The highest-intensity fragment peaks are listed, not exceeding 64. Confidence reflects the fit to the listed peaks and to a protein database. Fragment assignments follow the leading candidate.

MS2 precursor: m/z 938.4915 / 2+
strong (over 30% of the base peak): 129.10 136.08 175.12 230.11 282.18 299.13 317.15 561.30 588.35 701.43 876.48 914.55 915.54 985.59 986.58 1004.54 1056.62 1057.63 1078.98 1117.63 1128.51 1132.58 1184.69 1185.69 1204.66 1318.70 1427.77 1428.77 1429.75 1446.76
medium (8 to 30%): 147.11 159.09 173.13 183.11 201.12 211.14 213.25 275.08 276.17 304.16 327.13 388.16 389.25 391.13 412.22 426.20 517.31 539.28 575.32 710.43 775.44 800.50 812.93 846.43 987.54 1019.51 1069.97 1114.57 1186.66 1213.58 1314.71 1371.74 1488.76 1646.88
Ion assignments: 175.12 [y1] | 230.11 [b2] | 299.13 [b3-H2O] | 304.16 [y2] | 317.15 [b3] | 412.22 [b4-H2O] | 575.32 [y5] | 876.48 [y8] | 1004.54 [y9] | 1117.63 [y10] | 1204.66 [y11] | 1318.70 [y12] | 1446.76 [y13] | 1646.88 [y15]
Candidate: TQSIQNSIQTSISALER
Reliability: very high, 99%
Mods: none
Calculated mass: 1874.9698 Da
Intensity explained: 27%
Cleavages seen: 11 of 16
Protein's organism: Dreissena polymorpha
Stretches of unproven order: T1-Q2, T10-I12, S13-L15

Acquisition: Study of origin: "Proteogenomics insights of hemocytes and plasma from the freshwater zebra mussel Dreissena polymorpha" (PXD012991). organism=Dreissena polymorpha. The protease used was trypsin. Data acquired on Q Exactive.